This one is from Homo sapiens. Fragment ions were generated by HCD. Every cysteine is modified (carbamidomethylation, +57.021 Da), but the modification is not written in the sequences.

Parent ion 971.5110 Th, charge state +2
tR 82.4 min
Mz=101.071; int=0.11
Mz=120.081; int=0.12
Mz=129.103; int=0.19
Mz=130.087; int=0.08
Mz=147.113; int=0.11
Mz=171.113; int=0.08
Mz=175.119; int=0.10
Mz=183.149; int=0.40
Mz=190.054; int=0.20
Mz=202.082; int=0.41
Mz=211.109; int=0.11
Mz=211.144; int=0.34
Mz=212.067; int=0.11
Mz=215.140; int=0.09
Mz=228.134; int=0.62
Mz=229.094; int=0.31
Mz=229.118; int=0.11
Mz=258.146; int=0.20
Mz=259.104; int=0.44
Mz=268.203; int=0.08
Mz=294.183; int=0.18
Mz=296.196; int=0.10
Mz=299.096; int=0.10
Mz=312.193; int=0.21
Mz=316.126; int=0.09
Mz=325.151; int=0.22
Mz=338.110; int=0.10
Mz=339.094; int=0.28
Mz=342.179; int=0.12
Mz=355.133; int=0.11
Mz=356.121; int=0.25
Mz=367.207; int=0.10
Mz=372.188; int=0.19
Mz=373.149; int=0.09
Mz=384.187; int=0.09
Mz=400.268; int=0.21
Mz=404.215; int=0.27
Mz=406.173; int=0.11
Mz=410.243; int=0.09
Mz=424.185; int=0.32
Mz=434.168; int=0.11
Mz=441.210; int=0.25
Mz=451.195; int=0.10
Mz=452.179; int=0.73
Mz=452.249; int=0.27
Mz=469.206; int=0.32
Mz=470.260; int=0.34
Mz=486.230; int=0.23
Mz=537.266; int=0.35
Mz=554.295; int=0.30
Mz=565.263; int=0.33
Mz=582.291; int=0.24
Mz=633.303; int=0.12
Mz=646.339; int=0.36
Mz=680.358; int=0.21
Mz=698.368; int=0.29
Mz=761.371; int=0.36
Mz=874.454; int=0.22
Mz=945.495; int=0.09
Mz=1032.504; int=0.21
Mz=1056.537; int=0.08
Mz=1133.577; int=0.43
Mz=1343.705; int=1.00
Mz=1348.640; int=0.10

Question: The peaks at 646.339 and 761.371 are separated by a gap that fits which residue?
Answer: They sit 115.032 apart, and that matches aspartate (D) (residue mass 115.027).

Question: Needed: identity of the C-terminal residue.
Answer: Lysine, written K.

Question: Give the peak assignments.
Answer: 147.113 (y(1)+), 404.215 (y(4)+), 646.339 (y(6)+), 761.371 (y(7)+), 874.454 (y(8)+), 945.495 (y(9)+), 1133.577 (y(11)+), 1343.705 (y(13)+), 228.134 (b(2)+), 342.179 (b(3)+), 486.230 (b(5)+), 129.103 (y(1)-H2O+), 130.087 (y(1)-NH3+), 211.109 (b(2)-NH3+), 325.151 (b(3)-NH3+), 469.206 (b(5)-NH3+), 582.291 (b(6)-NH3+), 258.146 (internal-SGL), 259.104 (internal-NSG), 294.183 (internal-PIT-H2O), 312.193 (internal-PIT), 316.126 (internal-NNS), 372.188 (internal-NSGL), 373.149 (internal-NNSG), 470.260 (internal-PITSA)

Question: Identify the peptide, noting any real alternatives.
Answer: {"LNNSGLPITSAIDLEDAAK": "99%"}

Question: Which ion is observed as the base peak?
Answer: The peak at m/z 1343.705 belongs to y(13)+, i.e. the last 13 residues (PITSAIDLEDAAK), charge 1+.

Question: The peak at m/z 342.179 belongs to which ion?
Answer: m/z 342.179 is assigned as b(3)+, that is, the first 3 residues (LNN), charge 1+.